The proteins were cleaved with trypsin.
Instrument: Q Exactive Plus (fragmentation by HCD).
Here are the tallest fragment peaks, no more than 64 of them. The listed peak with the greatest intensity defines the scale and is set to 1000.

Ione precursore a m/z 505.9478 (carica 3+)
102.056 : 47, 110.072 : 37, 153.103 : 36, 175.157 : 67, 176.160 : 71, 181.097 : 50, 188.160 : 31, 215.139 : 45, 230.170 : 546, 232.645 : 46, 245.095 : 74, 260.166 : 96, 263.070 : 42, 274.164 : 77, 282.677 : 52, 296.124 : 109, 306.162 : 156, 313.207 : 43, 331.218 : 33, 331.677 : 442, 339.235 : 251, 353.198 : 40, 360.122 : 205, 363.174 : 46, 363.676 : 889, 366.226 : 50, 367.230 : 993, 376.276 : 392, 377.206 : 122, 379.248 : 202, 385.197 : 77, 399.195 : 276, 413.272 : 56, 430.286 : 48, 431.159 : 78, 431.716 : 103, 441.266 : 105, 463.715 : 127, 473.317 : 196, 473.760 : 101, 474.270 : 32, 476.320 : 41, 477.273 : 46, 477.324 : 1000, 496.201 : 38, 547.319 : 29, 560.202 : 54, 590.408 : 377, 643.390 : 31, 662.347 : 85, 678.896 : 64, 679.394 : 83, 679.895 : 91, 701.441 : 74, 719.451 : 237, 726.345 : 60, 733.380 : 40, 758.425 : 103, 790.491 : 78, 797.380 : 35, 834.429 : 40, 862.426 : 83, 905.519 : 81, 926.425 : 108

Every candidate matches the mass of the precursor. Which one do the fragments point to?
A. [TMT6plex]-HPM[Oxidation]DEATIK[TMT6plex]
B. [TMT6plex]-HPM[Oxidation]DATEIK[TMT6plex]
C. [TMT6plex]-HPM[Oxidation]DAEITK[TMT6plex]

Result: C, [TMT6plex]-HPM[Oxidation]DAEITK[TMT6plex]. Matched b and y ions stand at 11 for A, 11 for B and 15 for C.

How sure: confident
Assigned peaks: 376.276 = y1; 477.324 = y2; 590.408 = y3; 719.451 = y4; 790.491 = y5; 905.519 = y6; 367.230 = b1; 232.645 = b2 2+; 306.162 = b3 2+; 726.345 = b4; 363.676 = b4 2+; 797.380 = b5; 399.195 = b5 2+; 926.425 = b6; 463.715 = b6 2+; 701.441 = y4-H2O; 547.319 = b3-CH4SO; 662.347 = b4-CH4SO; 733.380 = b5-CH4SO; 862.426 = b6-CH4SO; 339.235 = a1; 215.139 = internal IT; 245.095 = internal PM[Oxidation]; 263.070 = internal M[Oxidation]D; 360.122 = internal PM[Oxidation]D; 431.159 = internal PM[Oxidation]DA; 560.202 = internal PM[Oxidation]DAE; 102.056 = immonium E; 110.072 = immonium H; 230.170 = cleaved tag